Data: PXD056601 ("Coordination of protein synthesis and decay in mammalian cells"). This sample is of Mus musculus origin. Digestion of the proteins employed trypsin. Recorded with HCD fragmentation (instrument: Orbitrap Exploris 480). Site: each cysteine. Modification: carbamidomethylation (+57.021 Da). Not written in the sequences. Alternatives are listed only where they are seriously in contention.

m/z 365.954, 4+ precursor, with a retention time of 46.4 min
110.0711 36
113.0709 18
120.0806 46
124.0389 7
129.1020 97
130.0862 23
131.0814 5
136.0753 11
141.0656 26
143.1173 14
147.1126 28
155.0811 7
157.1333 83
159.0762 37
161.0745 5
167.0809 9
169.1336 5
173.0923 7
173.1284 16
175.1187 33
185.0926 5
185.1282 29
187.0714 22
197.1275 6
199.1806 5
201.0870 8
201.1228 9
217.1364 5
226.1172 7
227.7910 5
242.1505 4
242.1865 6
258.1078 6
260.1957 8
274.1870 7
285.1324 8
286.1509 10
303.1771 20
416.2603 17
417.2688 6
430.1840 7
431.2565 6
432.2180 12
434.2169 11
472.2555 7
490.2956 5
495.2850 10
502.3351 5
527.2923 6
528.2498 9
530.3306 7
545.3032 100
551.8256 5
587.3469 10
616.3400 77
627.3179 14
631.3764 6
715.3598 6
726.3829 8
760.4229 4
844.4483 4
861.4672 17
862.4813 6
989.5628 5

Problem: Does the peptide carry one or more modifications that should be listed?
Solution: No, nothing to report.

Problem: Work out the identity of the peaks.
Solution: y1 +K (147.1126); y2 +I (260.1957); y4 +NK (502.3351); y5 +E (631.3764); y6 +E (760.4229); y7 +T (861.4672); y8 +K (989.5628); y8++ (495.2850); y9++ +L (551.8256); y10++ +A (587.3469); b2 +TG (159.0762); y1-H2O (129.1020); y1-NH3 (130.0862); y2-H2O (242.1865); y7-NH3 (844.4483); b2-H2O (141.0656); b10-H2O++ (528.2498); a2 (131.0814)

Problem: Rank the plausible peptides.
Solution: TGEALKTEENKIK
Reliability: 0.99

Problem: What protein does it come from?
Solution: Apoptosis inhibitor 5 (Api5, O35841), residues 399 to 411.

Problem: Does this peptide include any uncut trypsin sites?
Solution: 2 missed: after K6 and K11.